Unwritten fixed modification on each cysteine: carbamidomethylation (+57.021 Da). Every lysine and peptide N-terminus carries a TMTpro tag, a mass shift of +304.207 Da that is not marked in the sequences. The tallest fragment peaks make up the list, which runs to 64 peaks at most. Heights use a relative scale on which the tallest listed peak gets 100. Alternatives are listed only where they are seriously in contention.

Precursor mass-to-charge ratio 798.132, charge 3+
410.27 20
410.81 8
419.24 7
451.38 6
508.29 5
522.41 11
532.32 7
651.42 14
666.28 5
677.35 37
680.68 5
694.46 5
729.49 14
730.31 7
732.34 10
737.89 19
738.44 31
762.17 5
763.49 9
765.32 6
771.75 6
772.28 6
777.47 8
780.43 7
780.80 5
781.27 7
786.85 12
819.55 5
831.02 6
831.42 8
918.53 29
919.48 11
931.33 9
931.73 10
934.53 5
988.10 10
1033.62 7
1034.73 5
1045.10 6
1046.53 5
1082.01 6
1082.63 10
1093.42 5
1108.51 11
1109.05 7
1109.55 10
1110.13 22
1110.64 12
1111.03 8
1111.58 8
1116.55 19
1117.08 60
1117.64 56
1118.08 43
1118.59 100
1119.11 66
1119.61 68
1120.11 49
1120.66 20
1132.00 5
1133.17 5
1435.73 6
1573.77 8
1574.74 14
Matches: {"NLSIADQANQVDLVKR": "99%"}
Modifications: only the fixed ones; Elemental formula: C91[13C]14H180N26[15N]4O32; Monoisotopic mass: 2391.3731 Da; Order not fixed by the main ion series: S3-I4, A5-D6, N9-Q10, L13-K15
Ion assignments: y4++ (410.27), b1 (419.24), b2 (532.32), b10++ (680.68), b4 (732.34), y10++ (737.89), y4 (819.55), y12++ (831.42), b6 (918.53), b6 13C (919.48), y14++ (931.33), y5 (934.53), y6 (1033.62), y6 13C (1034.73), b7 (1046.53), b15++ (1110.13), b8 (1117.64), b12 (1573.77)

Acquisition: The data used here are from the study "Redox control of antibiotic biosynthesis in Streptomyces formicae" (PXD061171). Organism: Streptomyces formicae. Experimental condition: material: whole-cell biomass; medium: SFM agar; time: 5 days growth. Proteins were cut into peptides with trypsin. The instrument was Orbitrap Eclipse, and the fragmentation method was CID. MS2 resolution: low (0.5 m/z tolerance).